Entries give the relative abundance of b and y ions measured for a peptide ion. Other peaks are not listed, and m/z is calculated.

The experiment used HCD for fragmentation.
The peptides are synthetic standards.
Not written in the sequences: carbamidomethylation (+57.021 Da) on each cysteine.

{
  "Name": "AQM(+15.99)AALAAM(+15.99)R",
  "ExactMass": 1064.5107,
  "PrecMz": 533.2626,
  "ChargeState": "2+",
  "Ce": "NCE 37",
  "peak_mz": [175.119, 200.103, 289.160, 322.154, 347.138, 393.191, 418.175, 433.715, 464.229, 577.313, 648.350, 719.387, 866.422],
  "h": [38.0, 100.0, 7.4, 6.3, 33.1, 23.6, 8.0, 3.5, 47.7, 51.0, 47.2, 57.9, 26.2],
  "ion": ["y1", "b2", "y5++", "y2", "b3", "y3", "b4", "y8++", "y4", "y5", "y6", "y7", "y8"]
}

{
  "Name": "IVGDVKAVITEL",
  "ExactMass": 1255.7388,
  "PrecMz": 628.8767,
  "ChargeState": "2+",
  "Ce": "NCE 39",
  "peak_mz": [132.102, 213.160, 261.145, 270.181, 362.192, 385.208, 475.276, 484.277, 612.372, 683.409, 773.477, 782.477, 872.545, 996.609, 1044.594],
  "h": [83.2, 100.0, 8.4, 18.2, 10.8, 47.3, 3.1, 18.2, 17.5, 87.9, 7.9, 51.2, 5.3, 2.8, 8.9],
  "ion": ["y1", "b2", "y2", "b3", "y3", "b4", "y4", "b5", "b6", "b7", "y7", "b8", "y8", "b10", "y10"]
}

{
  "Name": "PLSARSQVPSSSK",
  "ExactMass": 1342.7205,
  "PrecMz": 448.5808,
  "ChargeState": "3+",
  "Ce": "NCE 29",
  "peak_mz": [147.113, 211.144, 234.145, 253.134, 321.177, 370.706, 420.240, 505.262, 523.783, 567.299, 623.841, 839.473],
  "h": [8.9, 9.4, 3.9, 2.2, 1.8, 6.7, 6.7, 19.3, 6.1, 100.0, 61.7, 3.4],
  "ion": ["y1", "b2", "y2", "y5++", "y3", "b7++", "b8++", "y5", "y10++", "y11++", "y12++", "b8"]
}

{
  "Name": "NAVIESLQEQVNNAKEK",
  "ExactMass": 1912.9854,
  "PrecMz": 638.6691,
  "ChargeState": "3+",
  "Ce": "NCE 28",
  "peak_mz": [147.113, 186.087, 276.155, 285.156, 398.240, 404.250, 475.287, 530.275, 589.330, 594.304, 614.314, 650.846, 694.362, 703.373, 758.884, 802.442, 815.426, 864.960, 930.500, 1059.543, 1187.601, 1300.686, 1325.670, 1387.718, 1516.760],
  "h": [9.3, 44.7, 8.1, 55.4, 3.9, 6.1, 3.1, 1.8, 3.9, 8.5, 1.4, 11.3, 37.2, 19.2, 55.8, 13.2, 100.0, 58.6, 11.6, 16.8, 11.1, 1.6, 1.4, 6.1, 2.6],
  "ion": ["y1", "b2", "y2", "b3", "b4", "y3", "y4", "y9++", "y5", "y10++", "b6", "y11++", "y12++", "y6", "y13++", "y7", "y14++", "y15++", "y8", "y9", "y10", "y11", "b12", "y12", "y13"]
}

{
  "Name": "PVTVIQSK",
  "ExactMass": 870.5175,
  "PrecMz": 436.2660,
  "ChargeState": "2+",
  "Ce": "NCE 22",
  "peak_mz": [147.113, 197.128, 234.145, 298.176, 338.205, 362.203, 387.740, 397.245, 475.287, 510.329, 574.356, 638.387, 675.404, 725.419, 774.472],
  "h": [2.2, 46.0, 3.2, 8.6, 0.9, 2.8, 0.7, 3.3, 9.6, 1.6, 10.2, 0.8, 100.0, 0.7, 14.6],
  "ion": ["y1", "b2", "y2", "b3", "y6++", "y3", "y7++", "b4", "y4", "b5", "y5", "b6", "y6", "b7", "y7"]
}

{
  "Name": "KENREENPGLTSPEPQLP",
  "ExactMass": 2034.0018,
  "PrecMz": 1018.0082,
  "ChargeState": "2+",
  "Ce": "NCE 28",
  "peak_mz": [116.071, 229.155, 454.266, 680.361, 726.857, 786.374, 791.379, 900.417, 903.935, 960.477, 1135.599, 1167.575, 1268.623, 1355.655, 1581.750],
  "h": [4.4, 6.3, 29.4, 9.7, 6.3, 5.7, 23.4, 35.1, 60.2, 100.0, 10.6, 14.4, 7.9, 9.3, 10.8],
  "ion": ["y1", "y2", "y4", "y6", "b13++", "b6", "b14++", "b7", "b16++", "b17++", "y11", "b10", "b11", "b12", "b14"]
}

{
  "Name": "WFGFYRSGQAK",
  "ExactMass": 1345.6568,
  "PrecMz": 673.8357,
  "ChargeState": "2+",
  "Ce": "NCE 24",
  "peak_mz": [147.113, 218.150, 334.155, 391.176, 490.262, 507.262, 580.796, 809.426, 956.495, 1013.516, 1129.521, 1160.585, 1200.558],
  "h": [27.1, 9.9, 15.4, 11.4, 7.6, 26.5, 31.4, 20.6, 8.8, 100.0, 13.8, 19.4, 15.0],
  "ion": ["y1", "y2", "b2", "b3", "y5", "y9++", "y10++", "y7", "y8", "y9", "b9", "y10", "b10"]
}

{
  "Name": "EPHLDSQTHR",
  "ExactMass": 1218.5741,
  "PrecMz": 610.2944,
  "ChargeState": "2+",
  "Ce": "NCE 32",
  "peak_mz": [175.119, 312.178, 364.162, 413.226, 497.247, 541.284, 545.773, 592.273, 628.316, 743.343, 856.427, 993.486],
  "h": [12.5, 5.9, 4.6, 6.4, 100.0, 4.4, 26.9, 9.0, 20.8, 39.2, 32.9, 10.7],
  "ion": ["y1", "y2", "b3", "y3", "y8++", "y4", "y9++", "b5", "y5", "y6", "y7", "y8"]
}

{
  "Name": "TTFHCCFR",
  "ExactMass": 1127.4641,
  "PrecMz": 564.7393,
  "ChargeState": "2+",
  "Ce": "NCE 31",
  "peak_mz": [175.119, 203.103, 322.187, 350.171, 390.157, 463.692, 482.218, 487.230, 514.215, 642.249, 647.261, 779.308, 807.291, 926.376, 1027.424],
  "h": [5.8, 17.5, 4.5, 0.6, 98.7, 56.7, 17.3, 5.6, 23.8, 100.0, 2.3, 80.7, 1.8, 54.3, 3.6],
  "ion": ["y1", "b2", "y2", "b3", "y5++", "y6++", "y3", "b4", "y7++", "y4", "b5", "y5", "b6", "y6", "y7"]
}